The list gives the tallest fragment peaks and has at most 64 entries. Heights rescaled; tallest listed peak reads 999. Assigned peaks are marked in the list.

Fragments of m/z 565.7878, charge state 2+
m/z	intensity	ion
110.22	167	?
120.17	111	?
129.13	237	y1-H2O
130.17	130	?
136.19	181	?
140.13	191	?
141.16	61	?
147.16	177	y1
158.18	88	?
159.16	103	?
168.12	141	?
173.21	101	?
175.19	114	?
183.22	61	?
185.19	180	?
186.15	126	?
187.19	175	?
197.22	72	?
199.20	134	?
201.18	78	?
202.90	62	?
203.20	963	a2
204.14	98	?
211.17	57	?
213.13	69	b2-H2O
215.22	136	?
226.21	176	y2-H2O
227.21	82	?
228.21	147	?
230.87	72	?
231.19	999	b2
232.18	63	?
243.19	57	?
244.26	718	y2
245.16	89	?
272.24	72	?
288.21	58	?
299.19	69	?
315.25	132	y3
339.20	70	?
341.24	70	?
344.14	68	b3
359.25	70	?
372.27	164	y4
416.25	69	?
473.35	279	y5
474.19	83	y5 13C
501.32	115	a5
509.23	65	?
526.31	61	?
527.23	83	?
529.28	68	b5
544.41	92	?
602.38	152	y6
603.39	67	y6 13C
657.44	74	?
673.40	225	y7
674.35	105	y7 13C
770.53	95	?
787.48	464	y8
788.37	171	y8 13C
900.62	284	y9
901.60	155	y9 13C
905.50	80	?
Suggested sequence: TEINAETGAPK, near certain
Calculated monoisotopic mass: 1129.5615 Da | Explained intensity: 59% | Cleavages seen: 9 of 10 | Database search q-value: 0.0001 | Source protein: long-chain-fatty-acid--CoA ligase (551837, A0A7M7H593) | Protein positions: 582-592 | Protein's organism: Apis mellifera | Stretches of unproven order: T1-E2

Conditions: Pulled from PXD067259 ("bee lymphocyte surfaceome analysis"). Sample: Apis mellifera. Sample conditions: material: hemocytes; extract: cell-surface tryptic shaving peptides. The digestion used trypsin. MS instrument: Orbitrap Exploris 240 | fragmentation: HCD. Fragment masses are of low resolution, good to about 0.5 m/z.